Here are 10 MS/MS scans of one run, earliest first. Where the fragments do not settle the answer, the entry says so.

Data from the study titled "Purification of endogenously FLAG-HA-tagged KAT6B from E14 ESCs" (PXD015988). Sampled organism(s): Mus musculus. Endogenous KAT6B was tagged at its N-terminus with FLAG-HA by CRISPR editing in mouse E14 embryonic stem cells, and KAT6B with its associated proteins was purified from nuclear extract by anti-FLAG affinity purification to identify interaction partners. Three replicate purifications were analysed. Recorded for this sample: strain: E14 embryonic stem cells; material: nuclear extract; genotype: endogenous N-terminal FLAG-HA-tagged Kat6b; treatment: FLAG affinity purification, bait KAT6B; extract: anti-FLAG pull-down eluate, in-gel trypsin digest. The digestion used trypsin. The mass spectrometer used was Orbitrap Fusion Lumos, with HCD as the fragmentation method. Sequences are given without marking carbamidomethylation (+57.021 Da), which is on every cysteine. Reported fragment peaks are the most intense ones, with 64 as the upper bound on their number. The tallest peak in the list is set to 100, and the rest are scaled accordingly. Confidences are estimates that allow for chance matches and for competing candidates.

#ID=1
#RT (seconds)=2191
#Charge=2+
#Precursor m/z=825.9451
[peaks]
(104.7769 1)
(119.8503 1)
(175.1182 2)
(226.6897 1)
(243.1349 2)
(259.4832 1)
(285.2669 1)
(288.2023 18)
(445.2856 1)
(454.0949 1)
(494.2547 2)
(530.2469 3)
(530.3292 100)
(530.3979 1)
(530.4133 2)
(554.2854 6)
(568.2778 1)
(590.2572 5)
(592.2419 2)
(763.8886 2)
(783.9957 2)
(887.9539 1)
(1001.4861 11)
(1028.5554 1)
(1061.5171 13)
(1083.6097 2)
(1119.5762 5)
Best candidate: none found

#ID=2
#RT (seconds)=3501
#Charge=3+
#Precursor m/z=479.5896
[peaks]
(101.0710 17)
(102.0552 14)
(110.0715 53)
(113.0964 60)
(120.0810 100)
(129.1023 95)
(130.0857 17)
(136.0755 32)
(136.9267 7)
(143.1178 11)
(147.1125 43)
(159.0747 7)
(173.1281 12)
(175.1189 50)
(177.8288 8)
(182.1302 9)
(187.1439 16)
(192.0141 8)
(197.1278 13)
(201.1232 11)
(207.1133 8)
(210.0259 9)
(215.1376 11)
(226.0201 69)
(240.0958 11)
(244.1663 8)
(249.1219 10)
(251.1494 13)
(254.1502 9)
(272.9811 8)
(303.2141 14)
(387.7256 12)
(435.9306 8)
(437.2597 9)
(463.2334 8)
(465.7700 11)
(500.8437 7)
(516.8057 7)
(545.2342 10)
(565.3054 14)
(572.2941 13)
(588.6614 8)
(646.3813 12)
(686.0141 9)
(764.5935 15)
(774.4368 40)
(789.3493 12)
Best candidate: QEFTGVGATLEKR isolated at M+1 (high, 99%)
Molecular formula: C62H102N18O21
Bond coverage: 6 of 12
Protein: Ecto-NOX disulfide-thiol exchanger 1 (Enox1, Q8BHR2)
Protein's organism: Mus musculus
Fragment ions:
120.08 Imm-F
175.12 y1
774.44 y7
101.07 a1
102.06 Imm-E
303.21 y2
387.73 y7 2+
646.38 y5
240.10 b2-H2O
465.77 y9 2+
545.23 b5-H2O
437.26 y8 2+

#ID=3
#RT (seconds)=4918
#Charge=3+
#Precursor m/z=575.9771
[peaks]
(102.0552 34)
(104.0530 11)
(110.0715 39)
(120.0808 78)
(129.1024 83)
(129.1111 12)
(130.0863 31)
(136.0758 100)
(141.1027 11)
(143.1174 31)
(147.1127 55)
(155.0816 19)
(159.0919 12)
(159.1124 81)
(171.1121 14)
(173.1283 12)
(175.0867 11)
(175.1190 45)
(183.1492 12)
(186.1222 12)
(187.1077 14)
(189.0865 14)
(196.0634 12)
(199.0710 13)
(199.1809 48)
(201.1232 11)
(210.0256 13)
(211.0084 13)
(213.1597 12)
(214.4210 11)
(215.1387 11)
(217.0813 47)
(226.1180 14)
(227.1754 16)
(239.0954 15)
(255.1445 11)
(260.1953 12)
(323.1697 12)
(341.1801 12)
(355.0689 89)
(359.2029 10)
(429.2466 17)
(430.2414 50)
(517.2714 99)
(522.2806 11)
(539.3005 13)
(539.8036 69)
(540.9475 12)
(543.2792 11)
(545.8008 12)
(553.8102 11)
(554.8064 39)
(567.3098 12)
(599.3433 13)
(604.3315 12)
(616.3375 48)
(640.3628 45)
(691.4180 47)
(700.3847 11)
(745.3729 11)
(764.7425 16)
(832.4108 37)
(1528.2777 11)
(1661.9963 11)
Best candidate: APASTLVPGVSEVSASPR isolated at M+1 (fairly high, 90%)
Molecular formula: C74H125N21O26
Bond coverage: 8 of 17
Fragment ions:
517.27 y5
430.24 y4
616.34 y6
175.12 y1
640.36 b7
832.41 y8
102.06 Imm-E
129.11 Imm-R
341.18 internal PGVS
141.10 a2
745.37 y7
543.28 y11 2+
255.14 y2-NH3
359.20 y3

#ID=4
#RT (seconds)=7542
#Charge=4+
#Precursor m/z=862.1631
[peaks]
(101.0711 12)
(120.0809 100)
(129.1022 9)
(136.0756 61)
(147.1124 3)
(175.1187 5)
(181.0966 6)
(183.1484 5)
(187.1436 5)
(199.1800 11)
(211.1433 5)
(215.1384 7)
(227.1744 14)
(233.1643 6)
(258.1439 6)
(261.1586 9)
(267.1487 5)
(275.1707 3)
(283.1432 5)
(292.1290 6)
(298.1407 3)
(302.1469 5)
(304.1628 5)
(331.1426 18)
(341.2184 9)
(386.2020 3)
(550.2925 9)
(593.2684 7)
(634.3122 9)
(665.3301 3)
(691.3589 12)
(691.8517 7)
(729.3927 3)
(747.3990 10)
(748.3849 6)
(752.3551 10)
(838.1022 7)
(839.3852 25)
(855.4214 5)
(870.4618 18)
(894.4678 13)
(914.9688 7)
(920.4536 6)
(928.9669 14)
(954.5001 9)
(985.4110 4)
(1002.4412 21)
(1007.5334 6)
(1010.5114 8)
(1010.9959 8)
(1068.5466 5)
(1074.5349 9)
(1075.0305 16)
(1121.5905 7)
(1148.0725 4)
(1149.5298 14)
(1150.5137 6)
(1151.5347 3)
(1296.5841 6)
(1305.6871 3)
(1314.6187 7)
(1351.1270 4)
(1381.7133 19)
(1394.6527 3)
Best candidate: FLLSHENLNMDKLPGFYQFFYSSDFQQK isolated at M+2 (high, 98%)
Molecular formula: C162H227N37O45S
Bond coverage: 16 of 27
Protein: Nucleolar pre-ribosomal-associated protein 1 (Urb1, Q571H0)
Protein's organism: Mus musculus
Fragment ions:
120.08 Imm-F
136.08 Imm-Y
839.39 y7
1002.44 y8
1075.03 b18 2+ isotope
227.17 internal LL
928.97 b16 2+
1149.53 y9
101.07 Imm-Q
199.18 internal LL-CO
752.36 y6
550.29 y4
1074.53 b18 2+
954.50 b8
261.16 b2
129.10 y1-H2O
1010.51 b17 2+
593.27 internal PGFYQ
1314.62 b11
1296.58 y10
292.13 internal YQ
920.45 b16-NH3 2+
258.14 y2-NH3
233.16 a2
302.15 internal PGF
1068.55 b9
855.42 b15 2+
211.14 internal LP
183.15 internal LP-CO
1148.07 b19 2+
985.41 y8-NH3
275.17 y2
147.11 y1
665.33 y5
386.20 y3-NH3

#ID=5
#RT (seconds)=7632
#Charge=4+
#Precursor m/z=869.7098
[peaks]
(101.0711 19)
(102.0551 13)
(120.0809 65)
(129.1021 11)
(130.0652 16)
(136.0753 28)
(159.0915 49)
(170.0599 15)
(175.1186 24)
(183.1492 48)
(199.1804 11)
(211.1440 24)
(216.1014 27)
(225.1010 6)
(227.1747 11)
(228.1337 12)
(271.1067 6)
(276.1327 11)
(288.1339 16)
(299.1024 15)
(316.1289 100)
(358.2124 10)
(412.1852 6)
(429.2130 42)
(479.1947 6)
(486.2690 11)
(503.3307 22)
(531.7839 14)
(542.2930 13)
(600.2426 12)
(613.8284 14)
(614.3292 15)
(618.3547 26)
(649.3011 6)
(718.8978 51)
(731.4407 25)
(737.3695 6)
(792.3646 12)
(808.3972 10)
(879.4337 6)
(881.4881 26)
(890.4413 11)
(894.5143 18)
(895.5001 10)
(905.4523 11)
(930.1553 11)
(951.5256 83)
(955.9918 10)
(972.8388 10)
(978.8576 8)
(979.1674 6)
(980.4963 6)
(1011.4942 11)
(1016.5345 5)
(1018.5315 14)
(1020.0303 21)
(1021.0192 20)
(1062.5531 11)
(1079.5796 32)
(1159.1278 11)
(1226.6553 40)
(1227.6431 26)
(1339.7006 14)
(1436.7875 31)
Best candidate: WELLQQM[Oxidation]NVGTRPINLEPIFQGYIDSLKR isolated at M+1 (low, 45%); else WELLQQM[Oxidation]N[Deamidated]VGTRPINLEPIFQGYIDSLKR (very low, 35%)
Deamidation and a 13C precursor both add about 1 Da.
Fragment ions (best match):
316.13 b2
951.53 y8
120.08 Imm-F
718.90 y12 2+
159.09 Imm-W
183.15 internal PI-CO
429.21 b3
1226.66 y10
1079.58 y9
1436.79 y12
136.08 Imm-Y
618.35 y5
731.44 y6
175.12 y1
211.14 internal PI
503.33 y4
1020.03 b17 2+
101.07 Imm-Q
894.51 y7
288.13 a2
614.33 y10 2+ isotope
613.83 y10 2+
531.78 y9-NH3 2+
102.06 Imm-E
542.29 b4
228.13 internal IN
227.17 internal LL
199.18 internal LL-CO
486.27 internal PIFQ
1159.13 y20 2+
276.13 internal FQ
890.44 b15-NH3 2+
1062.55 y9-NH3
358.21 internal PIF

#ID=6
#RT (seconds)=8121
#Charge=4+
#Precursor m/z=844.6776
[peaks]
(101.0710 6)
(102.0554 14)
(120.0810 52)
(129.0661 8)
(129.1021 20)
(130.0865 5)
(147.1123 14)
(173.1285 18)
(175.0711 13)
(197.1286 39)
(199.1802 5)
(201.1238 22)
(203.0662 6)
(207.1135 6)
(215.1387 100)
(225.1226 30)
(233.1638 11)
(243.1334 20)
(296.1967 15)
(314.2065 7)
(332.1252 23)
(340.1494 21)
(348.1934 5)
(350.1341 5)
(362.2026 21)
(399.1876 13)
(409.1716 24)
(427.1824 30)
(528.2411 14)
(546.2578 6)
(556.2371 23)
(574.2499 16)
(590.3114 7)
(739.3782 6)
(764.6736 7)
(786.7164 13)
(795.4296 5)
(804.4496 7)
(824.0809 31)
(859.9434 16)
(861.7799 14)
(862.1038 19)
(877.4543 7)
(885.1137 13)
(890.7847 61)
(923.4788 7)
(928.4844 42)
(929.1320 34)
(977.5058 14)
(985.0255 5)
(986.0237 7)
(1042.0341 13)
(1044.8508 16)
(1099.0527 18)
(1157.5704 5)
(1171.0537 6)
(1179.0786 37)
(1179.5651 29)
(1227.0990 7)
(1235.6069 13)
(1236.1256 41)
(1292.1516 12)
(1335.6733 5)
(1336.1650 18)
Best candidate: EIDSFLSILCNNLHELRENTVSSLVESQK isolated at M+1 (high, 99%)
Molecular formula: C144H236N40O51S
Bond coverage: 16 of 28
Protein: Kinesin-like protein KIF11 (Kif11, Q6P9P6)
Protein's organism: Mus musculus
Fragment ions:
215.14 a2
890.78 y23 3+
120.08 Imm-F
928.48 y16 2+
1179.08 y20 2+
929.13 b24 3+
824.08 y21 3+
427.18 b4-H2O
225.12 b2-H2O
332.13 internal DSF-H2O
201.12 internal LS
362.20 y3
340.15 b3-H2O
243.13 b2
129.10 y1-H2O
173.13 internal LS-CO
1336.17 y23 2+ isotope
1099.05 y19 2+
1044.85 y27 3+
574.25 b5-H2O
859.94 y15 2+
296.20 internal LSI-H2O
977.51 y25 3+
861.78 y22 3+
147.11 y1
102.06 a1
1235.61 y21 2+
175.07 internal SS
1042.03 y18 2+
1292.15 y22 2+
1227.10 y21-NH3 2+
590.31 y5
314.21 internal LSI
877.45 y8
203.07 internal DS
101.07 Imm-Q
1335.67 y23 2+
130.09 y1-NH3
348.19 internal SFL
985.03 y17 2+
350.13 internal DSF
795.43 y14 2+

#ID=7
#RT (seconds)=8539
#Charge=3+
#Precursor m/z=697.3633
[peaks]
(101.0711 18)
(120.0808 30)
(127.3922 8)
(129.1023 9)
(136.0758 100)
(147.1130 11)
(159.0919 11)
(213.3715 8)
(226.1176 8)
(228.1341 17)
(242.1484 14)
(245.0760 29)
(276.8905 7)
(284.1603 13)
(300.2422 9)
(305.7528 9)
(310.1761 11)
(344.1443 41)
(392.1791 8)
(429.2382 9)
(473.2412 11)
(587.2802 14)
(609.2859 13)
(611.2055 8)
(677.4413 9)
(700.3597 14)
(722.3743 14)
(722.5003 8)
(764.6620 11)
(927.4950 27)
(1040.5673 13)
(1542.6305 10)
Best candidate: EDVISTLQYLNLINYYK isolated at M+1 (fairly high, 90%); else EDVISTLQ[Deamidated]YLNLINYYK (very low, 5%)
Deamidation and a 13C precursor both add about 1 Da.
Molecular formula: C97H149N21O30
Bond coverage: 9 of 16
Protein: Histone acetyltransferase KAT5 (Kat5, Q8CHK4)
Protein's organism: Mus musculus
Fragment ions (best match):
136.08 Imm-Y
344.14 b3
245.08 b2
927.50 y7
101.07 Imm-Q
228.13 internal LN
700.36 y5
242.15 internal LQ
587.28 y4
1040.57 y8
310.18 y2
147.11 y1
473.24 y3
129.10 y1-H2O

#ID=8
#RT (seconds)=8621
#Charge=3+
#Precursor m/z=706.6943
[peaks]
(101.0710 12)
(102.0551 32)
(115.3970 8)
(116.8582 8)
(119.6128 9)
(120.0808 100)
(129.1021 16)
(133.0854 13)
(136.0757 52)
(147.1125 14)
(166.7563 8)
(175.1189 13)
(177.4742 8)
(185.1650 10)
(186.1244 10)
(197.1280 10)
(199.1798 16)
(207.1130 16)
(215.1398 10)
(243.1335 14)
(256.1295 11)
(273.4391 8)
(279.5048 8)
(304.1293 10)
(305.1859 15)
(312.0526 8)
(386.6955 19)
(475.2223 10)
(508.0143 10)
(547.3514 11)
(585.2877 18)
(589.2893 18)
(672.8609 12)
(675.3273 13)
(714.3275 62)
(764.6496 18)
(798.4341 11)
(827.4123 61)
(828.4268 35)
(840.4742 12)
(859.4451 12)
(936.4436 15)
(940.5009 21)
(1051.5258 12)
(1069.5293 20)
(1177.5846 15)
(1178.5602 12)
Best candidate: ISWYKEEQLLSTGFKCK isolated at M+1 (medium, 70%)
Fragment ions:
120.08 Imm-F
827.41 y7
136.08 Imm-Y
102.06 Imm-E
940.50 y8
589.29 b9 2+
129.10 y1-H2O
936.44 b7
1177.58 b9
147.11 y1
101.07 Imm-Q

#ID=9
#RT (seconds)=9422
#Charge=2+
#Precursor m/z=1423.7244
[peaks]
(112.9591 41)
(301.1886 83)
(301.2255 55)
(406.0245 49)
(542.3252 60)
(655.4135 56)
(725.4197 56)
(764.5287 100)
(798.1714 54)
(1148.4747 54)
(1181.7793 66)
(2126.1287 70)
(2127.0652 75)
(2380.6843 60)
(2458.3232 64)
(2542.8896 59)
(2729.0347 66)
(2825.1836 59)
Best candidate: LGLCEFPENDQFSNLEALLIQIGPK isolated at M+1 (low, 60%)
Fragment ions:
301.19 y3
2126.13 y19
542.33 y5
655.41 y6

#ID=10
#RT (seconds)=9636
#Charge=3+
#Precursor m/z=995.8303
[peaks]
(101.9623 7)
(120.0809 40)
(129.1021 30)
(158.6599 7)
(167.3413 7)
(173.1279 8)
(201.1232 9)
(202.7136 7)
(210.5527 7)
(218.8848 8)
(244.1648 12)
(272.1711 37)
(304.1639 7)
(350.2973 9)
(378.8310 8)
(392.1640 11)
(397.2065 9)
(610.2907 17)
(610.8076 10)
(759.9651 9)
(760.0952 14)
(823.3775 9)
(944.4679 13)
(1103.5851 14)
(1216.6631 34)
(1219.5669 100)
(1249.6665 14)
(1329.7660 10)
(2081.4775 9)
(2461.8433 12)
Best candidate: VPFTEEQLFSIFDIVPGLEYCEVPR isolated at M+1 (low, 60%)
Fragment ions:
1219.57 y10
120.08 Imm-F
272.17 y2
610.29 y10 2+
944.47 b8
823.38 y6
397.21 internal PGLE
201.12 internal SI
173.13 internal SI-CO